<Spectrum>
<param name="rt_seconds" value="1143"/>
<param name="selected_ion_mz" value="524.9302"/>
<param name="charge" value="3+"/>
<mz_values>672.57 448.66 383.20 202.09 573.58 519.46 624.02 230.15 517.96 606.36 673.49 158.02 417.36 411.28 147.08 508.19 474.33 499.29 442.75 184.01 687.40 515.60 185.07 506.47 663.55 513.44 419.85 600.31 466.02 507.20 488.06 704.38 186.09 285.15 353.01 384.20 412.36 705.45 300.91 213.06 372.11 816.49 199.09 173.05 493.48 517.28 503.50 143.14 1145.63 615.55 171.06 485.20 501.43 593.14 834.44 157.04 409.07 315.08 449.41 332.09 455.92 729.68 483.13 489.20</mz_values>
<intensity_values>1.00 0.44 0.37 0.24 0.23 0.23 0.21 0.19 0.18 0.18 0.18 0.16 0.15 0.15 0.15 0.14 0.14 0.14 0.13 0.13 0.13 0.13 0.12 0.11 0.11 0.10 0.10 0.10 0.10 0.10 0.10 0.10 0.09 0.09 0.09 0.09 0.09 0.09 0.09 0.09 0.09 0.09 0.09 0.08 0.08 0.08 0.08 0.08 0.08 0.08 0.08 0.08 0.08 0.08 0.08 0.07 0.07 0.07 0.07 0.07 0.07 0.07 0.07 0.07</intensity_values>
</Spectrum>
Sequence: NDPTSELESPKVEK
P(correct): 99%
Next best: none in contention
Modifications: none | Formula: C66H109N17O27 | Cleavages seen: 8 of 13 | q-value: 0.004 | Organism: Ruminiclostridium cellulolyticum | Peptide ends: one end was not made by the enzyme | Order not fixed by the main ion series: N1-D2, S5-L7, K11-E13
Labelled peaks:
147.08 → y1
503.50 → y4
600.31 → y5
300.91 → y5²⁺
687.40 → y6
816.49 → y7
409.07 → y7²⁺
1145.63 → y10
573.58 → y10²⁺
624.02 → y11²⁺
672.57 → y12²⁺
448.66 → y12³⁺
230.15 → b2
213.06 → b2-NH3
202.09 → a2

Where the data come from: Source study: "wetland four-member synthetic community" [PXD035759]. Sample conditions: organism: Ruminiclostridium cellulolyticum + Desulfovibrio vulgaris + Methanospirillum hungatei + Methanosaeta concilii; strain: H10 + Hildenborough + JF-1 + GP6; material: cells (quad-culture cell pellet); medium: modified VM medium with 10 g/L cellulose. The protein sample was treated with trypsin for digestion. Instrument and fragmentation method: LTQ Orbitrap Elite, HCD. Expect fragment mass errors of up to 0.5 m/z.